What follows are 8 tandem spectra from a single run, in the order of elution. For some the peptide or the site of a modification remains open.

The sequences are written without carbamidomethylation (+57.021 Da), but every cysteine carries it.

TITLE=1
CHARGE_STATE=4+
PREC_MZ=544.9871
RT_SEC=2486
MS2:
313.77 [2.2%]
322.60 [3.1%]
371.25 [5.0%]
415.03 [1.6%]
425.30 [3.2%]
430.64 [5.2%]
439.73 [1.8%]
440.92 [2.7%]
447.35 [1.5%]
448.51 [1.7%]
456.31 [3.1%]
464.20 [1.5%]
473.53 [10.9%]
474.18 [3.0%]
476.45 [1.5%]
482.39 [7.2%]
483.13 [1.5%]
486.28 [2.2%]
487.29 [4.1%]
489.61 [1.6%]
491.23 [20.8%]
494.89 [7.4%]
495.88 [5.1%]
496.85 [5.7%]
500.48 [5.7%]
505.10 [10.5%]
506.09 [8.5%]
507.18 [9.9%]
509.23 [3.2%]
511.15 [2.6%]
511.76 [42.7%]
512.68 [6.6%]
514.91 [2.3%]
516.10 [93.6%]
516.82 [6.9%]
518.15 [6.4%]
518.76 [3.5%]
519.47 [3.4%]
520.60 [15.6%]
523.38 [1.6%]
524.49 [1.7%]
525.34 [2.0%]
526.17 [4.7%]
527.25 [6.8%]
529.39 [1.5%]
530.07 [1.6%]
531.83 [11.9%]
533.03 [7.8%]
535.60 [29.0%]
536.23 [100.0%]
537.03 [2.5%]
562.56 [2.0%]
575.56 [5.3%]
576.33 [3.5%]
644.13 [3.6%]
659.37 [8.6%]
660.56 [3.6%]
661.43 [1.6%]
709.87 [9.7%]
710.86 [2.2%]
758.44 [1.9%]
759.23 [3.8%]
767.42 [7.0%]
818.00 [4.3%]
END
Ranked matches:
1) REEQTDTSDGES[Phospho]VTHHIR: 0.60
2) REEQTDTSDGESVT[Phospho]HHIR: 0.25
3) REEQTDTS[Phospho]DGESVTHHIR: 0.15
Interpreted peaks (first sequence):
y3	425.30
parent-H3PO4(4+)	520.60
b9(2+)	531.83
y11(2+) or b12-H3PO4(2+)	659.37
y12(2+)	709.87
y13(2+)	767.42

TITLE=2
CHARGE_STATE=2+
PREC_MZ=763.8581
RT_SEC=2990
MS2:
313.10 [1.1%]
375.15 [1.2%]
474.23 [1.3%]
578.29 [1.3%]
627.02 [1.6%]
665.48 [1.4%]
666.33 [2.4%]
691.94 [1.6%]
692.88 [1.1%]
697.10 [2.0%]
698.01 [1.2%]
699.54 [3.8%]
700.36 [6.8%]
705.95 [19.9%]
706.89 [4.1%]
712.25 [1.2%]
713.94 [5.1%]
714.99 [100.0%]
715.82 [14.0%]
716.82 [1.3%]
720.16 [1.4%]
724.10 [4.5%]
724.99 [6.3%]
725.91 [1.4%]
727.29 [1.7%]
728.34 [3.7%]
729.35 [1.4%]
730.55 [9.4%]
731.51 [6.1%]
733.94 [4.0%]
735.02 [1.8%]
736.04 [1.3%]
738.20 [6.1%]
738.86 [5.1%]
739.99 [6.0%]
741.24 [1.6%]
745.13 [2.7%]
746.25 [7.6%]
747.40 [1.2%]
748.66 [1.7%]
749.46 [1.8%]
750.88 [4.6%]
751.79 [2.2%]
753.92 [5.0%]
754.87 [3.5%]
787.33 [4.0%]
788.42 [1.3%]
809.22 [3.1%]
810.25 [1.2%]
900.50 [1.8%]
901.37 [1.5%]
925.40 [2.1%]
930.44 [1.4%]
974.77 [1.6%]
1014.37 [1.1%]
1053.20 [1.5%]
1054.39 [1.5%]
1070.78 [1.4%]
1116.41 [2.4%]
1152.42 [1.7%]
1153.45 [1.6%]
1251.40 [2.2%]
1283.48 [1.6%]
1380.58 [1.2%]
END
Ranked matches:
1) RSS[Phospho]SELSPEVVEK: 0.60
2) RS[Phospho]SSELSPEVVEK: 0.25
3) RSSS[Phospho]ELSPEVVEK: 0.15
Interpreted peaks (first sequence):
b3-H3PO4	313.10
y6	700.36
parent-H3PO4(2+)	714.99
y7	787.33
y7 isotope	788.42
b7-H2O	809.22
b10-H3PO4	1054.39
y10	1116.41
b11-H3PO4	1153.45
b11	1251.40

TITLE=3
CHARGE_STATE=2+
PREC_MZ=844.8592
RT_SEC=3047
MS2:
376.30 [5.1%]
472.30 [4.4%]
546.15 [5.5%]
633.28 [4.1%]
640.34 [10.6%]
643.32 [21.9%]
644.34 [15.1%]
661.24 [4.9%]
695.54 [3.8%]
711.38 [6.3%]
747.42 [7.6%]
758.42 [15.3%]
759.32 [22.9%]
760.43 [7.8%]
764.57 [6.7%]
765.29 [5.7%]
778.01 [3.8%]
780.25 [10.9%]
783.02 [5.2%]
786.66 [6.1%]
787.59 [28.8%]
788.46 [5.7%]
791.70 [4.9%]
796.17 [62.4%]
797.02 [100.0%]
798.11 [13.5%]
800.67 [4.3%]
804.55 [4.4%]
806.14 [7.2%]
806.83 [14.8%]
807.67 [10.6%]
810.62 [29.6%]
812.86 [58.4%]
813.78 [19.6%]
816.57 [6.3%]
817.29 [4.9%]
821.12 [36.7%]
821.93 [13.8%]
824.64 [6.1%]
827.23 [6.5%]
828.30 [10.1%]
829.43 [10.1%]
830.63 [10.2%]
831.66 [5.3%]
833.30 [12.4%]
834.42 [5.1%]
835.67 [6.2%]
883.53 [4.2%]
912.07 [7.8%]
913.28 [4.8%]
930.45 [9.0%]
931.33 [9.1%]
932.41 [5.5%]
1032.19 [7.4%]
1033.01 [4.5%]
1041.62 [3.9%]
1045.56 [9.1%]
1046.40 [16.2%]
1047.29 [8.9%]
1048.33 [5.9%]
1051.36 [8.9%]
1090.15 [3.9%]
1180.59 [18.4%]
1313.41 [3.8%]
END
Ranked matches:
1) M[Oxidation]SES[Phospho]LDTADPAVTGAK: 0.50
2) M[Oxidation]S[Phospho]ESLDTADPAVTGAK: 0.40
Interpreted peaks (first sequence):
y4	376.30
b5-H3PO4	546.15
y7	643.32
b6-H3PO4	661.24
y8	758.42
b6	759.32
b6 isotope	760.43
parent-H3PO4(2+)	796.17
y9	829.43
b8-H3PO4	833.30
b8-H3PO4 isotope	834.42
y10	930.45
b8	931.33
b8 isotope	932.41
y11	1045.56
b9	1046.40
b9 isotope	1047.29
b12	1313.41

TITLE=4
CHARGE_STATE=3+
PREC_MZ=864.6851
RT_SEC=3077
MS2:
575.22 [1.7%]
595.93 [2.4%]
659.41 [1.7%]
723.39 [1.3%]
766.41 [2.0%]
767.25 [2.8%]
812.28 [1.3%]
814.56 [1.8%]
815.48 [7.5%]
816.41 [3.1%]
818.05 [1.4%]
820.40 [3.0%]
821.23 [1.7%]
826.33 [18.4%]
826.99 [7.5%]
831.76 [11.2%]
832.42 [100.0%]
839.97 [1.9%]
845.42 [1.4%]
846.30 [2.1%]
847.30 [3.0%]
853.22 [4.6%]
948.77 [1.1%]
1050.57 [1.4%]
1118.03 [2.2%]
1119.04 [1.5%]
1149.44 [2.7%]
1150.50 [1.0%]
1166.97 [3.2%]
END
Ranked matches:
1) [Gln->pyro-Glu]-QNGSNDSDRYS[Phospho]DNDEDSKIELK: 0.55
2) [Gln->pyro-Glu]-QNGSNDS[Phospho]DRYSDNDEDSKIELK: 0.15
3) [Gln->pyro-Glu]-QNGS[Phospho]NDSDRYSDNDEDSKIELK: 0.10
4) [Gln->pyro-Glu]-QNGSNDSDRYSDNDEDS[Phospho]KIELK: 0.05
Interpreted peaks (first sequence):
b14-H3PO4(2+)	767.25
y7-NH3	815.48
b15-H3PO4(2+)	831.76
y14-H3PO4(2+)	847.30
b20-H3PO4(2+)	1118.03
b20(2+)	1166.97

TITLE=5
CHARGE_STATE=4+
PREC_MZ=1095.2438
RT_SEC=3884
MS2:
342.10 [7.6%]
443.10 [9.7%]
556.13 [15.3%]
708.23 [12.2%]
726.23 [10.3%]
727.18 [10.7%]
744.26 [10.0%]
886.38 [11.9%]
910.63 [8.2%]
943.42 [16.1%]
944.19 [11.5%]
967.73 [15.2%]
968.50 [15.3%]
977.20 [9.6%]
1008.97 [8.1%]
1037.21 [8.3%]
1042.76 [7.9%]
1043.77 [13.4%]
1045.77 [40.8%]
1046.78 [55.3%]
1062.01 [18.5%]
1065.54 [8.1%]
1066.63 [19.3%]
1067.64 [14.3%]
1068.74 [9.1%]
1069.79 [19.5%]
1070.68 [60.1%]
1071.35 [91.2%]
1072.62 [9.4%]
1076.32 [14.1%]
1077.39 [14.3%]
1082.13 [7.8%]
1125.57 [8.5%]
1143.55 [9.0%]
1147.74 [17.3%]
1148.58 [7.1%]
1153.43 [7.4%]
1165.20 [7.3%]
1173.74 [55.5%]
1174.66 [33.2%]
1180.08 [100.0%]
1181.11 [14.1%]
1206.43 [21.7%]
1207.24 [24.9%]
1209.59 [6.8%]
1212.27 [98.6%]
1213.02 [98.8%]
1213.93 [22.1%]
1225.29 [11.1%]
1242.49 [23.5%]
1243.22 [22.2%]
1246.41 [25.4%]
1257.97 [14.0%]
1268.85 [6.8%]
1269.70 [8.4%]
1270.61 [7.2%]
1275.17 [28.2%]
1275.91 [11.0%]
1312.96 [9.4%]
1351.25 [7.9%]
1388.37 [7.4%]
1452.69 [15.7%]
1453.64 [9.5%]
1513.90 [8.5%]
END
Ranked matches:
1) TPEDISTPPEGT[Phospho]KPCLQTPVTSERGS[Phospho]PIVQEPEEASEPK: 0.20
2) TPEDIST[Phospho]PPEGTKPCLQTPVTSERGS[Phospho]PIVQEPEEASEPK: 0.15
3) TPEDIS[Phospho]TPPEGTKPCLQTPVTSERGS[Phospho]PIVQEPEEASEPK: 0.10
4) TPEDISTPPEGT[Phospho]KPCLQTPVTS[Phospho]ERGSPIVQEPEEASEPK: 0.05
Interpreted peaks (first sequence):
b4	443.10
b5	556.13
b7-H2O	726.23
b7	744.26
y8	886.38
b29-H3PO4(3+)	1046.78
b19(2+)	1065.54
parent-H3PO4(4+)	1070.68
y10	1143.55
y30(3+)	1147.74
y21(2+)	1173.74
y31(3+)	1180.08
y32(3+)	1212.27
y11	1242.49
y34(3+)	1275.17
y13	1452.69
y13 isotope	1453.64

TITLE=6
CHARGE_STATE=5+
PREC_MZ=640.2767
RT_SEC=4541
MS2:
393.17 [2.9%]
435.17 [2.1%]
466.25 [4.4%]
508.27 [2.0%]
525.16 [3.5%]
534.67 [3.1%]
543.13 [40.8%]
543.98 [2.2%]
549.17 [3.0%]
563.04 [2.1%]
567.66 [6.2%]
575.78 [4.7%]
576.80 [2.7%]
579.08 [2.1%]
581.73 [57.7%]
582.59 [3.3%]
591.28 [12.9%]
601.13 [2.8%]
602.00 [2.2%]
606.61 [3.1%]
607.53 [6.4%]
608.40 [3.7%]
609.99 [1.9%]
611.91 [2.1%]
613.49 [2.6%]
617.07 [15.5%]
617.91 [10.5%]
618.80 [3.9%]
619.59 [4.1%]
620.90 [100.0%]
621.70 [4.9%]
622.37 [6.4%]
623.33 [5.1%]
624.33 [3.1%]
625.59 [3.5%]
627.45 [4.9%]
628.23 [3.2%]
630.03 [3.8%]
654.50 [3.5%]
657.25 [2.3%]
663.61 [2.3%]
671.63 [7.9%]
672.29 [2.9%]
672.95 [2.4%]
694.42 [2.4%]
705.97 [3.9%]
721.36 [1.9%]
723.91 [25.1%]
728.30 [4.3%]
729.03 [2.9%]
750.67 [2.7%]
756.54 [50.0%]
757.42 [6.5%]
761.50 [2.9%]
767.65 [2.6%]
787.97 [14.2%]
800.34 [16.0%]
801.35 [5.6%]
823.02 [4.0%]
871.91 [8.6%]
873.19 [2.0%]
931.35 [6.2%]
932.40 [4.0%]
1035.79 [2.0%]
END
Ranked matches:
1) VDIITEEMPENALPS[Phospho]DEDDKDPNDPYR: 0.85
Interpreted peaks:
y3	435.17
y14(3+)	581.73
parent-H3PO4(5+)	620.90
y18(3+) or y19-H3PO4(3+)	723.91
y19(3+)	756.54
b7	800.34
b7 isotope	801.35
y14(2+)	871.91
b8	931.35
b8 isotope	932.40

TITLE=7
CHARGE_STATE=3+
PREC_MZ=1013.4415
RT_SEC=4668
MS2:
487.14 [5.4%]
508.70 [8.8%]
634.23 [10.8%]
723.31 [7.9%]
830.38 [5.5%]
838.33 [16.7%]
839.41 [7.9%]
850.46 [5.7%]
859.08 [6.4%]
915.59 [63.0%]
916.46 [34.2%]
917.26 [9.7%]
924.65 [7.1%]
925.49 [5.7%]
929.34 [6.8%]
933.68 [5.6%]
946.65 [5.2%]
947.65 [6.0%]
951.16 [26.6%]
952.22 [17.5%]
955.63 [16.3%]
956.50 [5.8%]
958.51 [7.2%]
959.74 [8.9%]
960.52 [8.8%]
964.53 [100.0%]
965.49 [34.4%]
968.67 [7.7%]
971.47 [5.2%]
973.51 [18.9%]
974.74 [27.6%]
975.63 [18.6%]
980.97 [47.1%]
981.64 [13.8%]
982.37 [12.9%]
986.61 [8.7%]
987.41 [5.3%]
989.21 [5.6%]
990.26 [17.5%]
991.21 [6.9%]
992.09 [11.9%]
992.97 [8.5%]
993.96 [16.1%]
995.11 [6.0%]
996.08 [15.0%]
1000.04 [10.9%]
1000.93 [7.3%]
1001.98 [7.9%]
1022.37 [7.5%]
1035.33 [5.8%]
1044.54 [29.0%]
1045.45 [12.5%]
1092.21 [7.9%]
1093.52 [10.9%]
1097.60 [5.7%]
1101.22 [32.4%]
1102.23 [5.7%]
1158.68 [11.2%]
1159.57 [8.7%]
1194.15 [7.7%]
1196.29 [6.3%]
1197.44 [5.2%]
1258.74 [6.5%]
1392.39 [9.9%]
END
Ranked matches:
1) KSEPSS[Phospho]PDHGSSAIEQDLAALDAEM[Oxidation]TQK: 0.50
2) KSEPS[Phospho]SPDHGSSAIEQDLAALDAEM[Oxidation]TQK: 0.15
3) KS[Phospho]EPSSPDHGSSAIEQDLAALDAEM[Oxidation]TQK: 0.15
4) KSEPSSPDHGSS[Phospho]AIEQDLAALDAEM[Oxidation]TQK: 0.05
Interpreted peaks (first sequence):
y5-H2O	634.23
y6	723.31
y7	838.33
y7 isotope	839.41
b18-H3PO4(2+)	924.65
b18-H2O(2+)	964.53
b18(2+)	973.51
parent-H3PO4(3+)	980.97
b19-H2O(2+)	1000.04
y9	1022.37
b20(2+)	1044.54
y10	1093.52
b21(2+)	1101.22
b22(2+)	1158.68
b23(2+)	1194.15
b24(2+)	1258.74

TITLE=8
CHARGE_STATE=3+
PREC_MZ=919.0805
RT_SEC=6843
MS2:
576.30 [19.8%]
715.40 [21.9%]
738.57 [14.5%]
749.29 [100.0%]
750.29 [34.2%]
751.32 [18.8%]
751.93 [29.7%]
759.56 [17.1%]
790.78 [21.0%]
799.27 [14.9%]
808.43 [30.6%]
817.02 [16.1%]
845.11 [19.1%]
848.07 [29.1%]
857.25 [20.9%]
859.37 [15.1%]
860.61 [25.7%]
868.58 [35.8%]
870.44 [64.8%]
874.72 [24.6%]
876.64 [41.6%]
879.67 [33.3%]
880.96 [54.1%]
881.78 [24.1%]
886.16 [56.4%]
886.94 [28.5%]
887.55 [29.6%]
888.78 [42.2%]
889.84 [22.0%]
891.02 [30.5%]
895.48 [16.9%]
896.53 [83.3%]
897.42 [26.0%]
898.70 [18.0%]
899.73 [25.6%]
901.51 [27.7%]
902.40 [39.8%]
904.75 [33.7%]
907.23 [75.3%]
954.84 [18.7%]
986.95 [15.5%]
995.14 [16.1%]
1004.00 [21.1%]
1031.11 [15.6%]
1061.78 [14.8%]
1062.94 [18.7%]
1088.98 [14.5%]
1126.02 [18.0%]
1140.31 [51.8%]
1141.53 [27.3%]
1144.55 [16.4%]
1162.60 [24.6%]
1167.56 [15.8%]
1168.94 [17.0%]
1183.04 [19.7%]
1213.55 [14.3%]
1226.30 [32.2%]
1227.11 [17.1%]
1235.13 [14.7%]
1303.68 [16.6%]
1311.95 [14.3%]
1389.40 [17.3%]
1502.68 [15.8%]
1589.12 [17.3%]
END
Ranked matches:
1) ESETFSDSS[Phospho]PIEIIDEFPTFVSAK: 0.45
2) ESETFS[Phospho]DSSPIEIIDEFPTFVSAK: 0.15
3) ESETFSDS[Phospho]SPIEIIDEFPTFVSAK: 0.15
4) ES[Phospho]ETFSDSSPIEIIDEFPTFVSAK: 0.05
Interpreted peaks (first sequence):
y7	749.29
y7 isotope	750.29
b13(2+)	751.93
b14-H3PO4(2+)	759.56
b14-H2O(2+)	799.27
b14(2+)	808.43
b15-H3PO4(2+)	817.02
parent-H3PO4(3+)	886.16
y8	896.53
y8 isotope	897.42
b17-H3PO4(2+)	954.84
b17(2+)	1004.00
y10	1140.31
b20-H2O(2+)	1167.56
b21(2+)	1226.30
b12	1389.40
b13	1502.68

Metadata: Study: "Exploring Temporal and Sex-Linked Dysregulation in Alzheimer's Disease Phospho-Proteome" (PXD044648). The origin of the sample is Mus musculus. The sample: material: hippocampus; time: 9 months of age; extract: TiO2-enriched phosphopeptides. Proteolysis: trypsin. Spectra were acquired by CID fragmentation; the instrument was LTQ Orbitrap Elite. Fragment tolerance: 0.5 m/z.